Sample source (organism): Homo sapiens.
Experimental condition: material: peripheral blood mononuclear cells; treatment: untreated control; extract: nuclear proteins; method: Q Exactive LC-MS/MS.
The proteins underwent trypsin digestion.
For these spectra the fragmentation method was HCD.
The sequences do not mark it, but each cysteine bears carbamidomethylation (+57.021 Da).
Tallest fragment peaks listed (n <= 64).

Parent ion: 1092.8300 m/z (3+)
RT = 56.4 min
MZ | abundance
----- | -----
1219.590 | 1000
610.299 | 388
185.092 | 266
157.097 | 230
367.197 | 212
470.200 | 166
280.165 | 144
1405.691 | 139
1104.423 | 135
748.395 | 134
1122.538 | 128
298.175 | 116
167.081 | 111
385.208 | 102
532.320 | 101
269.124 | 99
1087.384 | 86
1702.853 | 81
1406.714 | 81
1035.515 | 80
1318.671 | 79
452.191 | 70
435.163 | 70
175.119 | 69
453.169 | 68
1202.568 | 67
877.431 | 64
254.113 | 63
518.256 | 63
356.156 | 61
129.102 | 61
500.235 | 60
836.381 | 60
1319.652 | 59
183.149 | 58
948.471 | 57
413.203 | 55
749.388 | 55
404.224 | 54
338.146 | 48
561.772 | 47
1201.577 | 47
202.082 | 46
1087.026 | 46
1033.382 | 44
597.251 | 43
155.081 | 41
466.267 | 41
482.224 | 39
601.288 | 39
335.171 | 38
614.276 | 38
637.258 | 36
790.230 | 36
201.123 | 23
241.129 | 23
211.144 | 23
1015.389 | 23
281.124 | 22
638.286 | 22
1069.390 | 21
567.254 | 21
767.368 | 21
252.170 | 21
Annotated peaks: 155.081: internal PG, 157.097: a2, 167.081: b2-H2O, 175.119: y1, 183.149: internal PI-CO, 185.092: b2, 201.123: internal IS, 202.082: internal NS, 211.144: internal PI, 269.124: internal PGN, 280.165: b3-H2O, 298.175: b3, 356.156: internal PGNS, 367.197: b4-H2O, 385.208: b4, 404.224: y3, 413.203: internal PISD, 470.200: internal PGNSN, 482.224: b5-H2O, 500.235: b5, 518.256: y9++, 532.320: y4, 561.772: y10++, 567.254: internal PGNSNP, 597.251: b6-NH3, 601.288: y11-H2O++, 610.299: y11++, 614.276: b6, 748.395: y6, 877.431: y7, 948.471: y8, 1033.382: b10, 1035.515: y9, 1104.423: b11, 1122.538: y10, 1201.577: y11-H2O, 1202.568: y11-NH3, 1219.590: y11, 1318.671: y12, 1405.691: y13, 1702.853: y16
Leading candidate: SPISDNSGCDAPGNSNPSLSVPSSAESEKQTR as its M+1 isotope
Confidence: moderate
Also possible: SPISDNSGCDAPGN(+0.98)SNPSLSVPSSAESEKQTR [very low]; SPISDNSGCDAPGNSN(+0.98)PSLSVPSSAESEKQTR [very low]
Species: Homo sapiens